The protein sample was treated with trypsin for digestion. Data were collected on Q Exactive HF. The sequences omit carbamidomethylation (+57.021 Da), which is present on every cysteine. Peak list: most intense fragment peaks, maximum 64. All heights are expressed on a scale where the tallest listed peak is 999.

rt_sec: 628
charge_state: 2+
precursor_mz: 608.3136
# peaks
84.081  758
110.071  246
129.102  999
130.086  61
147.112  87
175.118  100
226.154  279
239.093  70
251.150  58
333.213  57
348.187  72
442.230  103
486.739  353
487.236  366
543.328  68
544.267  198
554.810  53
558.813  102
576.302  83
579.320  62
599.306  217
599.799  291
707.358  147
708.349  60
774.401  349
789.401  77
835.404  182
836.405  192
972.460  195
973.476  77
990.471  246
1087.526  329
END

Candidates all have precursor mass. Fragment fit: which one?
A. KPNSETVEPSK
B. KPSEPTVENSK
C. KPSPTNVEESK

Best fit: B

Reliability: confident
Annotation:
147.112 y1 +K
348.187 y3 +NS
576.302 y5 +VE
774.401 y7 +PT
990.471 y9 +SE
1087.526 y10 +P
544.267 y10 2+
226.154 b2 +KP
442.230 b4 +SE
129.102 y1-H2O
130.086 y1-NH3
972.460 y9-H2O
486.739 y9-H2O 2+
599.306 parent-H2O 2+
599.799 parent-NH3 2+
84.081 immonium K-NH3
487.236 y9-H2O 2+ isotope